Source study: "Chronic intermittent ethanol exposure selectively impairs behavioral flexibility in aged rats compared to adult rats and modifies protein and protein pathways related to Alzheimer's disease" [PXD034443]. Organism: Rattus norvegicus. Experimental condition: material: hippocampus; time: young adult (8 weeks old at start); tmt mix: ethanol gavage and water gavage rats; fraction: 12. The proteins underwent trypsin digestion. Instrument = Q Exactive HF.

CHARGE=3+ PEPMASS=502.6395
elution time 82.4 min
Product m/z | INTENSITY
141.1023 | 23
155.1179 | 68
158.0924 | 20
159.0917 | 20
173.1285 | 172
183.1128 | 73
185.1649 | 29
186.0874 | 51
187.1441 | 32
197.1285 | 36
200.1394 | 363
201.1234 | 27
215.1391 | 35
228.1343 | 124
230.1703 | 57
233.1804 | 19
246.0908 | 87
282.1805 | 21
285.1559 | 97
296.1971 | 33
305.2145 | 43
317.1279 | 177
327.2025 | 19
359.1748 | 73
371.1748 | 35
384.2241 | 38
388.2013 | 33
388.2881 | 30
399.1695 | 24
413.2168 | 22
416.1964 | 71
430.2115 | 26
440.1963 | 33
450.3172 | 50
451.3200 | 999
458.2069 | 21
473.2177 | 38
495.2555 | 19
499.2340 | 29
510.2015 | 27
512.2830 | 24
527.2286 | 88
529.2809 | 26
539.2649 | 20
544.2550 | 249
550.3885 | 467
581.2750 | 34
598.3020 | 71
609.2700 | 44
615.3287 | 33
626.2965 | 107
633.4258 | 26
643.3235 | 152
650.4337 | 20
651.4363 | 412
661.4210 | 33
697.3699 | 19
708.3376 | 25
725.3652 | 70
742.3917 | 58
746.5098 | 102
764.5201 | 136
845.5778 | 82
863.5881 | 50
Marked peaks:
| m/z | ion |
|---|---|
| 158.09 | int. NA-CO |
| 173.13 | int. TV-CO |
| 183.11 | int. TV-H2O |
| 186.09 | int. NA |
| 187.14 | int. LT-CO |
| 197.13 | int. LT-H2O |
| 200.14 | a(2) |
| 201.12 | int. TV |
| 215.14 | int. LT |
| 228.13 | b(2) |
| 246.09 | int. MN |
| 285.16 | int. NAV |
| 305.21 | tag ion |
| 317.13 | int. MNA |
| 359.17 | b(3) |
| 384.22 | int. NAVV |
| 416.20 | int. MNAV |
| 430.21 | int. LMNA |
| 451.32 | y(1) |
| 473.22 | b(4) |
| 527.23 | b(5)-NH3 |
| 544.26 | b(5) |
| 550.39 | y(2) |
| 615.33 | a(6) |
| 626.30 | b(6)-NH3 |
| 633.43 | y(3)-H2O |
| 643.32 | b(6) |
| 651.44 | y(3) |
| 725.37 | b(7)-NH3 |
| 742.39 | b(7) |
| 746.51 | y(4)-H2O |
| 764.52 | y(4) |
| 845.58 | y(5)-H2O |
| 863.59 | y(5) |
Candidate: NLMNAVVLTVK(tmtpro)
Match confidence: secure, 99%
PTMs: a TMTpro tag on K11; Chemical formula: C61[13C]7H121N15[15N]2O18S; Theoretical neutral mass: 1504.8972 Da; Mass error: -0.3 ppm; Protein match: Catenin alpha-2 (Ctnna2, A0ABK0LFY4); Location: 884-894; Taxon: Rattus norvegicus; Neutral mass: 1504.897 Da